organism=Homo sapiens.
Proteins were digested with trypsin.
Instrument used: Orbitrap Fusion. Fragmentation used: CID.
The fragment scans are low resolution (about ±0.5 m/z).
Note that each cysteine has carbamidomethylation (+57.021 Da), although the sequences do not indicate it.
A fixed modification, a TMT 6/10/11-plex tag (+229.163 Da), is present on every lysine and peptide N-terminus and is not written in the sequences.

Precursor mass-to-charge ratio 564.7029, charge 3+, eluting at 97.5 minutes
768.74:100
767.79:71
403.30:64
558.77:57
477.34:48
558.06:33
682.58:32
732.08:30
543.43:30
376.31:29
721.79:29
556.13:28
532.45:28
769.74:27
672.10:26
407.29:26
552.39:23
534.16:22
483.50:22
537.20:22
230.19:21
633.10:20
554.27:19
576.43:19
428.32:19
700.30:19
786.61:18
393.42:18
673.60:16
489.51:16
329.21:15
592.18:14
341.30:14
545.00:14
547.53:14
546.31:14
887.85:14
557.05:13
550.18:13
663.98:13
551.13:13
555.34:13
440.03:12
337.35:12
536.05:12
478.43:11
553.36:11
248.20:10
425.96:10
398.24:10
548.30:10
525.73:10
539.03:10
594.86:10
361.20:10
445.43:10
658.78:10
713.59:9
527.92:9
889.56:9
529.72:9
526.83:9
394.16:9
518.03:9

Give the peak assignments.
329.21 -> b1; 341.30 -> b4 2+; 376.31 -> y1; 428.32 -> b2; 477.34 -> y2; 478.43 -> y2 isotope; 576.43 -> y3; 633.10 -> y10 2+; 682.58 -> y11 2+; 786.61 -> y5

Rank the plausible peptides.
VVPRPGAPLVTK
ID confidence: high, 99%
Lower-ranked matches: -